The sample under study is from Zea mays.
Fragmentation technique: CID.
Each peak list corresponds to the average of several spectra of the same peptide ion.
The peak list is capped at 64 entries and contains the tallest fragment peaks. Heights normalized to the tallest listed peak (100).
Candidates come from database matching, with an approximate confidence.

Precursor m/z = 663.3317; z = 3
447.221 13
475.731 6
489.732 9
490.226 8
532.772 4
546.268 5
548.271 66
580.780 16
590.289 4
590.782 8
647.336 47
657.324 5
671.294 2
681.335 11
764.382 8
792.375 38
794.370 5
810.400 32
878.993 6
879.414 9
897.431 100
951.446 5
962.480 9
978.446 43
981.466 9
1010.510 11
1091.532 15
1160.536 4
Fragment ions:
897.43  y8
548.27  y5
647.34  y6
978.45  b8
792.38  b7
810.40  y7
580.78  b10-H2O++
1091.53  b9
447.22  y4
1010.51  y9
489.73  b8++
879.41  y8-H2O
764.38  a7
490.23  b8++ 13C
657.32  p-H2O+++
546.27  b9++
590.29  y10-NH3++
1160.54  b10-H2O
671.29  internal-PQMQW
Candidates:
1) GLHPQMQWISYVTQSGR | 0.90
Modifications: none | Matched intensity: 87% | Bonds covered: 7 of 16